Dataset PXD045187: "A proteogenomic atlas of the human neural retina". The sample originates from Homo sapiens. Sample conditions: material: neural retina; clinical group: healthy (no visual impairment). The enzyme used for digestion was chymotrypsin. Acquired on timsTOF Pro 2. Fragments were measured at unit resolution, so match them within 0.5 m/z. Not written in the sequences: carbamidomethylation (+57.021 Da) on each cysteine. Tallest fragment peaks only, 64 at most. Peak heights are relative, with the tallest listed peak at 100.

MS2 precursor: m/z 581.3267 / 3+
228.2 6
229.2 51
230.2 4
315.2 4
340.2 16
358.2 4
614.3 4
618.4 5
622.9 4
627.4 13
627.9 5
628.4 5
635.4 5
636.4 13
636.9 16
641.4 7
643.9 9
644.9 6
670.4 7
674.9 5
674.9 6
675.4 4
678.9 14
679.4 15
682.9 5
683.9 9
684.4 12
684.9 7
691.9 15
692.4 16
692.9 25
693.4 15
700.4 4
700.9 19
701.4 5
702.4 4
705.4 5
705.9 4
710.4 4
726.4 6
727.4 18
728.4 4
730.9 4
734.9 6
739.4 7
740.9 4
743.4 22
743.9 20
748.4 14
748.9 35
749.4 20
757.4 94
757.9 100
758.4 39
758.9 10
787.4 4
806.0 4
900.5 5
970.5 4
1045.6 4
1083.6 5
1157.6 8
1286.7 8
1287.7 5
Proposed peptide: NLSGNKIKDLSTIEPL
Confidence in the match: likely, 70%
Next best: NLSGNKLKDISTLEPL [long shot, 25%]
Neutral mass: 1740.958 Da
Ions assigned for the first candidate:
ion	m/z
b14++	757.4
y2	229.2
b13++	692.9
b7	727.4
y3-H2O	340.2
b14-H2O++	748.4
b12-H2O++	627.4
b12++	636.4
b13-H2O++	683.9
y6-H2O	641.4
b2	228.2
b10	1083.6
y3	358.2
b9	970.5
b3	315.2
b7 13C	728.4
b7-NH3	710.4
b6	614.3